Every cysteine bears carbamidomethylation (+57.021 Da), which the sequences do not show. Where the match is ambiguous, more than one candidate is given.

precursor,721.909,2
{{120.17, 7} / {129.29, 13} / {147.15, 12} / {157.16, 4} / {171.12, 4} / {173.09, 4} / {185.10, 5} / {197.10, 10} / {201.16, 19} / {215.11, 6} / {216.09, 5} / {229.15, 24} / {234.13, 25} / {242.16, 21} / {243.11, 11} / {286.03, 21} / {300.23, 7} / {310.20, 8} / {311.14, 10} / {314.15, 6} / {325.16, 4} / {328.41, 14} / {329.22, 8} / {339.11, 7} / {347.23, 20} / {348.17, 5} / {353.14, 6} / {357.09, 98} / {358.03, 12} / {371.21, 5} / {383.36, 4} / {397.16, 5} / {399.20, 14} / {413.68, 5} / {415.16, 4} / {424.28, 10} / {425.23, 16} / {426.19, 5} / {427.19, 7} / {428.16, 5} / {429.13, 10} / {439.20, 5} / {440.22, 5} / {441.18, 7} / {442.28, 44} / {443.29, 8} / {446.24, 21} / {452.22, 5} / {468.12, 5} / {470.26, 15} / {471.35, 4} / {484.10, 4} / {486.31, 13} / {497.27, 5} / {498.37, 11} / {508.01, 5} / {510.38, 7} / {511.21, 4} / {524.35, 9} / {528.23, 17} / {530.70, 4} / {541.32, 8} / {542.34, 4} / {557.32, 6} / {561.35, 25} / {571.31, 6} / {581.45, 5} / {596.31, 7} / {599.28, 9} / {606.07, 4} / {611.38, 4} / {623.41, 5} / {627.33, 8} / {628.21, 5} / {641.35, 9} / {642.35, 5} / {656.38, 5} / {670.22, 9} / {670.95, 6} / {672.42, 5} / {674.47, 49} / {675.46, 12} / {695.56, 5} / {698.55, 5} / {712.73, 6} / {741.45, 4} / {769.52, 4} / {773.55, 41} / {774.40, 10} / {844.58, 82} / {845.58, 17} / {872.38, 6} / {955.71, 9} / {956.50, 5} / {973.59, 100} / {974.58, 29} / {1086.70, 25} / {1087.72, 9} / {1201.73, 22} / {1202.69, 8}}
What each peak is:
- y(1), 147.15
- y(2), 234.13
- b(3), 242.16
- b(4)-H2O, 339.11
- y(3), 347.23
- b(4), 357.09
- b(4) iso1, 358.03
- a(5), 442.28
- y(4), 446.24
- b(5)-H2O, 452.22
- b(5), 470.26
- b(5) iso1, 471.35
- y(5), 561.35
- a(6), 571.31
- b(6)-H2O, 581.45
- b(6), 599.28
- y(6)-H2O, 656.38
- y(6), 674.47
- y(6) iso1, 675.46
- a(8), 741.45
- b(8), 769.52
- y(7), 773.55
- y(7) iso1, 774.40
- y(8), 844.58
- y(8) iso1, 845.58
- y(9), 973.59
- y(9) iso1, 974.58
- y(10), 1086.70
- y(10) iso1, 1087.72
- y(11), 1201.73
- y(11) iso1, 1202.69
Putative peptide: AGLDIEAVLDVISK
Confidence: secure
Other possibilities: none close
Modifications: none; Elemental formula: C64H111N15O22; Matched intensity: 59%; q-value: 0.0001; Residues the ladder does not order: A1-L3

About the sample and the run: Origin (species): Methylorubrum extorquens PA1. Sample details: strain: PA1; material: bacterial cells. The digestion used trypsin. The measurements used Orbitrap Fusion as the mass spectrometer and HCD for fragmentation. MS2 resolution: low (0.5 m/z tolerance).